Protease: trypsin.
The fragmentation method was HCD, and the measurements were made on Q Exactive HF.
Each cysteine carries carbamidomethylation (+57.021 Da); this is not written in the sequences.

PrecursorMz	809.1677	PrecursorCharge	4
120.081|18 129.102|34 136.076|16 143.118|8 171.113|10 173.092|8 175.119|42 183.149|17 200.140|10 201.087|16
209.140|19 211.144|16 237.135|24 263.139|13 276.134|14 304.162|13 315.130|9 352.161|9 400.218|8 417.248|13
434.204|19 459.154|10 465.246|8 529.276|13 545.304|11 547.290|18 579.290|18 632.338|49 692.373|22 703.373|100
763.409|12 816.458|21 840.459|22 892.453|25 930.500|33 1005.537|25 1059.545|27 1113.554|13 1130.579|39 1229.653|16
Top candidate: HVDINIAEIKQPDMDATLVAENIASQLER [confident, 99%]
Molecular formula: C138H229N39O48S | Precursor error: +0.6 ppm | Backbone bonds with an ion: 19 of 28 | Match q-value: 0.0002 | Measured neutral mass: 3232.642 Da | Residues the ladder does not order: H1-V2, K10-L18
Fragment annotation:
120.081|18(unknown) 129.102|34(unknown) 136.076|16(unknown) 143.118|8(int. VA-CO) 171.113|10(int. VA) 173.092|8(int. AT) 175.119|42(y1) 183.149|17(unknown) 200.140|10(unknown) 201.087|16(int. AE)
209.140|19(a2) 211.144|16(unknown) 237.135|24(b2) 263.139|13(unknown) 276.134|14(unknown) 304.162|13(y2) 315.130|9(int. AEN) 352.161|9(b3) 400.218|8(y3-NH3) 417.248|13(y3)
434.204|19(unknown) 459.154|10(int. PDMD) 465.246|8(b4) 529.276|13(unknown) 545.304|11(y4) 547.290|18(unknown) 579.290|18(b5) 632.338|49(y5) 692.373|22(b6) 703.373|100(y6)
763.409|12(b7) 816.458|21(y7) 840.459|22(unknown) 892.453|25(b8) 930.500|33(y8) 1005.537|25(b9) 1059.545|27(y9) 1113.554|13(y10-NH3) 1130.579|39(y10) 1229.653|16(y11)